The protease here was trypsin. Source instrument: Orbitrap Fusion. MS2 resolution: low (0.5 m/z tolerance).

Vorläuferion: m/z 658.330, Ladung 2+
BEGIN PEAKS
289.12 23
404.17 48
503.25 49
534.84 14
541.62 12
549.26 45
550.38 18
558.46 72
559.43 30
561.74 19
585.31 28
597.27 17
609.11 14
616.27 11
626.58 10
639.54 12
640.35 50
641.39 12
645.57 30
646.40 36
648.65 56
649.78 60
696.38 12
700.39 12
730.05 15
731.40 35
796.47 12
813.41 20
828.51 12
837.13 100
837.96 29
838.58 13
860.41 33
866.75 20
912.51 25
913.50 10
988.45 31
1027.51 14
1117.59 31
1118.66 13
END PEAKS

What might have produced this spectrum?
VVEQEDIVDNR, probability 0.99

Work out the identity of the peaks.
- y2+, 289.12
- y3+, 404.17
- y4+, 503.25
- y5+, 616.27
- y6+, 731.40
- y7+, 860.41
- y8+, 988.45
- y9+, 1117.59
- y10++, 609.11
- b5+, 585.31
- b6+, 700.39
- b7+, 813.41
- b8+, 912.51
- b9+, 1027.51
- b7-NH3+, 796.47
- b8+ 13C, 913.50
- y9+ 13C, 1118.66